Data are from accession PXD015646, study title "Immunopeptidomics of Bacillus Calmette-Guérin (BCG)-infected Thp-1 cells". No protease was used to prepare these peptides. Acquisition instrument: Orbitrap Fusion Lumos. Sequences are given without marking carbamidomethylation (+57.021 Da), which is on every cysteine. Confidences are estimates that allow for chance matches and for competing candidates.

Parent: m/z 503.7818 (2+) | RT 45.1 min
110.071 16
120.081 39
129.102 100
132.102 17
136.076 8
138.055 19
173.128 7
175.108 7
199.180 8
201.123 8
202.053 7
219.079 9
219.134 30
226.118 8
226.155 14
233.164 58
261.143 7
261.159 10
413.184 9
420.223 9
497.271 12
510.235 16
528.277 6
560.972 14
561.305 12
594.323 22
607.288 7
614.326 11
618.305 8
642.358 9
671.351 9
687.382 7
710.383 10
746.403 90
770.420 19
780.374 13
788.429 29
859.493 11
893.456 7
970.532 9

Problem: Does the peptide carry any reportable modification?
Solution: Modifications to report: none.

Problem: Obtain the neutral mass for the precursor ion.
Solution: Computed: 1005.549 Da. Method: (m/z − 1.00728) × 2.

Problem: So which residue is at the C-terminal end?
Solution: The residue is leucine or isoleucine (L/I).

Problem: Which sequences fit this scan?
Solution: FIKNPSTSL 99%

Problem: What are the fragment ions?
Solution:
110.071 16 unknown
120.081 39 imm. F
129.102 100 unknown
132.102 17 y1
136.076 8 unknown
138.055 19 unknown
173.128 7 unknown
175.108 7 unknown
199.180 8 unknown
201.123 8 y2-H2O
202.053 7 unknown
219.079 9 unknown
219.134 30 y2
226.118 8 unknown
226.155 14 unknown
233.164 58 a2
261.143 7 unknown
261.159 10 b2
413.184 9 unknown
420.223 9 unknown
497.271 12 unknown
510.235 16 unknown
528.277 6 unknown
560.972 14 unknown
561.305 12 unknown
594.323 22 unknown
607.288 7 unknown
614.326 11 unknown
618.305 8 y6
642.358 9 unknown
671.351 9 unknown
687.382 7 b6
710.383 10 unknown
746.403 90 y7
770.420 19 b7-H2O
780.374 13 unknown
788.429 29 b7
859.493 11 y8
893.456 7 unknown
970.532 9 unknown

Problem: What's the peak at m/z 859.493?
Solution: Ion y8 is the peak at m/z 859.493: the last 8 residues (IKNPSTSL), charge 1+.

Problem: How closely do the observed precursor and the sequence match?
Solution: Theoretical m/z 503.7820; mass error -0.4 ppm.

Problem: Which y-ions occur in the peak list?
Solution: y1, y2, y6, y7 and y8.

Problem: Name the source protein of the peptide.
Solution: Estradiol 17-beta-dehydrogenase 11 (HSD17B11, Q8NBQ5, Homo sapiens), residues 225 to 233.